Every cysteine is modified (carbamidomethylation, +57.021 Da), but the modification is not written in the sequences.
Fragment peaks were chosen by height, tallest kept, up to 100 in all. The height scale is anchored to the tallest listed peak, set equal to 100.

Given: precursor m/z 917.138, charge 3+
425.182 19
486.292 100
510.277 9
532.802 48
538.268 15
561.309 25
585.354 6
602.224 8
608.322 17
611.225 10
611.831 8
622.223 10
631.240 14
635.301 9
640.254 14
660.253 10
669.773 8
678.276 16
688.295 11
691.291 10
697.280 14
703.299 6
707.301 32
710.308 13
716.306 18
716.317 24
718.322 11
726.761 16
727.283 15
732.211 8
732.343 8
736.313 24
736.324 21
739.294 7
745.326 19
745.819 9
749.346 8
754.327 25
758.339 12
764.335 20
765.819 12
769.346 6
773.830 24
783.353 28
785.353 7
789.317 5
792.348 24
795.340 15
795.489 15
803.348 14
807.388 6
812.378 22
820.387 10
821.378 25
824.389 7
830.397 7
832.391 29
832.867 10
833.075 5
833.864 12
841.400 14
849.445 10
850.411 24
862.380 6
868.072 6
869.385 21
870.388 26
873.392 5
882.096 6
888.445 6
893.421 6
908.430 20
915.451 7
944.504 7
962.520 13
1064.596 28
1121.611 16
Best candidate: YFNLPTILTTSFETGPN(deam)GPLVPELK
Estimated confidence: 0.85
Mods: deamidation on N17; Molecular formula: C129H197N27O39; Backbone bonds with an ion: 10 of 24; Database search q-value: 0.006; Precursor neutral mass: 2748.392 Da
Labelled peaks: 486.292 = y4, 585.354 = y5, 795.489 = y7, 1064.596 = y10, 532.802 = y10++, 1121.611 = y11, 561.309 = y11++, 611.831 = y12++, 425.182 = b3, 538.268 = b4, 849.445 = b7, 962.520 = b8, 944.504 = b8-H2O

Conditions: Cleavage enzyme: trypsin.